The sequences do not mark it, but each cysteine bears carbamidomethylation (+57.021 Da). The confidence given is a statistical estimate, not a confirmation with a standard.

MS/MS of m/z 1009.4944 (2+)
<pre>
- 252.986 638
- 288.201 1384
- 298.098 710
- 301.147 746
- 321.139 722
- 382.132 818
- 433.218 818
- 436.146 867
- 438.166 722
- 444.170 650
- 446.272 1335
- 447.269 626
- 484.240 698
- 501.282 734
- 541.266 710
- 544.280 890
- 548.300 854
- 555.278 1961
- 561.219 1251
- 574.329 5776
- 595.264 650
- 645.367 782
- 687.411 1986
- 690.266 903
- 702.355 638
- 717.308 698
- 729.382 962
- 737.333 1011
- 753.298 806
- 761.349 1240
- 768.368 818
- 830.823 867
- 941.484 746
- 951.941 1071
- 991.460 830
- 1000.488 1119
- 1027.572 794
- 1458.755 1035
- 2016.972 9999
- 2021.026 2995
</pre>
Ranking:
- SDTGEAQVDAEDLLQASLR [90%]
Modified residues: none | Molecular formula: C82H136N24O35 | Monoisotopic mass: 2016.9600 Da | Precursor error: +7.1 ppm | Intensity explained: 26% | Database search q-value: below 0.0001 | Observed mass: 2016.974 Da
Fragment annotation: y2 = 288.201 | y4 = 446.272 | b6 = 561.219 | y5 = 574.329 | y6 = 687.411 | y13²⁺ = 729.382 | p-H2O²⁺ = 1000.488

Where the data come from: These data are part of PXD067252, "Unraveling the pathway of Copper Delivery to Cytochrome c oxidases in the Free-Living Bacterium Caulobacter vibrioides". This sample is of Caulobacter vibrioides NA1000 origin. Conditions of this sample: strain: NA1000; material: whole cells. Enzyme: trypsin. Data acquired on timsTOF Pro.